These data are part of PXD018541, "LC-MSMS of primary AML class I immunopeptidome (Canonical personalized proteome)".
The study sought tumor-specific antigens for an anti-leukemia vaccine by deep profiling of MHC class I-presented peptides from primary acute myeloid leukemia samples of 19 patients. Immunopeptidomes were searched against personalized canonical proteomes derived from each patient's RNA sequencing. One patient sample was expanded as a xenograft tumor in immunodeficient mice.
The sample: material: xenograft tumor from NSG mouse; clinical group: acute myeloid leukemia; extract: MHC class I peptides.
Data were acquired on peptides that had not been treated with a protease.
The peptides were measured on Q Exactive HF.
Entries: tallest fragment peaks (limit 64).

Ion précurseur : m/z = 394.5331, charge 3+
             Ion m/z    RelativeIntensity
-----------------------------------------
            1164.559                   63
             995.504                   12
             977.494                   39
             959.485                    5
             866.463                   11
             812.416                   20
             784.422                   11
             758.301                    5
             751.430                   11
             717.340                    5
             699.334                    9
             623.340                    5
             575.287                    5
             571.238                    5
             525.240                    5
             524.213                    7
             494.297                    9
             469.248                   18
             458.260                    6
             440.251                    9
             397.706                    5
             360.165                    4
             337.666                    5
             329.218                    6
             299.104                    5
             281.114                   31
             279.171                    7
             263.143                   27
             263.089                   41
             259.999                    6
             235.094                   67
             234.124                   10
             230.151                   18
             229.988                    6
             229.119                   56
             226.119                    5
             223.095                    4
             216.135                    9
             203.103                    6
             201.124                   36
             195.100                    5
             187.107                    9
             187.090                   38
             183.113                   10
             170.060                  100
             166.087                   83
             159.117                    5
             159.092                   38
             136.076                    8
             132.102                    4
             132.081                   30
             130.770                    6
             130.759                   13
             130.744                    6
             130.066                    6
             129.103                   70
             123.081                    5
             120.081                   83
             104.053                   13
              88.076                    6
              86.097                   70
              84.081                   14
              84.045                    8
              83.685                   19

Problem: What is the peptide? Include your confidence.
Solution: WEDKESKIF
Confidence: very strong, 99%

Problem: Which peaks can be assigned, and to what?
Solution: 166.087 y1, 120.081 imm F, 86.097 imm L/I, 977.494 y8-H2O, 159.092 imm W, 84.081 imm K-NH3, 995.504 y8, 866.463 y7, 751.430 y6, 494.297 y4, 84.045 imm E-H2O, 279.171 y2, 458.260 int ESKI, 329.218 int SKI, 623.340 y5, 758.301 b6-NH3

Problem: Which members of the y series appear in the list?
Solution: y1, y2, y4, y5, y6, y7 and y8.

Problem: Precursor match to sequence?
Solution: The m/z should be 394.5328 in theory, so the error is +0.9 ppm.